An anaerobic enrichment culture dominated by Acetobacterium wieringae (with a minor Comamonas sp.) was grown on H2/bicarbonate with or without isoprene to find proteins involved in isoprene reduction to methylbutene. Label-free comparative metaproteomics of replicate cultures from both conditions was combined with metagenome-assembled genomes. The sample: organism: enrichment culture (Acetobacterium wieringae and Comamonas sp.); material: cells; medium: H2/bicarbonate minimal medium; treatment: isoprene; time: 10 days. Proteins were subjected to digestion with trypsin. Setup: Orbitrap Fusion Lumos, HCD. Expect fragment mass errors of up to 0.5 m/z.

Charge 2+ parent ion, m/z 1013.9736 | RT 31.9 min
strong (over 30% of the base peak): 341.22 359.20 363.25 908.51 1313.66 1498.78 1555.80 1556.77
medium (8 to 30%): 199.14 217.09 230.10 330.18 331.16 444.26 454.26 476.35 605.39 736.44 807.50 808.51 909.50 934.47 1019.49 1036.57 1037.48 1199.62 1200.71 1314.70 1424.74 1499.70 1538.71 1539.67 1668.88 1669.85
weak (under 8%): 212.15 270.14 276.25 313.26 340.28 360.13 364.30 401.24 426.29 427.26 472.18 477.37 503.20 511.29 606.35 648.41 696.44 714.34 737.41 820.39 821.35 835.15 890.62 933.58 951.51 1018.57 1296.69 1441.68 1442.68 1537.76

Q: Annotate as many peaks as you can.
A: 276.25 y(2)+, 363.25 y(3)+, 476.35 y(4)+, 605.39 y(5)+, 736.44 y(6)+, 807.50 y(7)+, 908.51 y(8)+, 1036.57 y(9)+, 1199.62 y(10)+, 1313.66 y(11)+, 1441.68 y(12)+, 1498.78 y(13)+, 1555.80 y(14)+, 1668.88 y(15)+, 835.15 y(15)++, 230.10 b(3)+, 359.20 b(4)+, 472.18 b(5)+, 714.34 b(8)+, 1018.57 y(9)-H2O+, 1019.49 y(9)-NH3+, 1296.69 y(11)-NH3+, 648.41 y(11)-H2O++, 1424.74 y(12)-NH3+, 1537.76 y(14)-H2O+, 1538.71 y(14)-NH3+, 212.15 b(3)-H2O+, 341.22 b(4)-H2O+, 454.26 b(5)-H2O+, 511.29 b(6)-H2O+, 696.44 b(8)-H2O+, 331.16 a(4)+, 444.26 a(5)+, 360.13 b(4)+ 13C, 364.30 y(3)+ 13C, 477.37 y(4)+ 13C, 606.35 y(5)+ 13C, 737.41 y(6)+ 13C, 808.51 y(7)+ 13C, 909.50 y(8)+ 13C, 1037.48 y(9)+ 13C, 1200.71 y(10)+ 13C, 1314.70 y(11)+ 13C, 1442.68 y(12)+ 13C, 1499.70 y(13)+ 13C, 1539.67 y(14)-NH3+ 13C, 1556.77 y(14)+ 13C, 1669.85 y(15)+ 13C

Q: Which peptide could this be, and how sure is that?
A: AASEIGGQNYQTAMELSEK
Match confidence: 99%
Next best: n/a

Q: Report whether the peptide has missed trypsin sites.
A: None present.

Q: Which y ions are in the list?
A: y2, y3, y4, y5, y6, y7, y8, y9, y10, y11, y12, y13, y14 and y15.

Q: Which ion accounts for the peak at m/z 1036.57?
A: That peak, m/z 1036.57, is y(9)+: the last 9 residues (QTAMELSEK), charge 1+.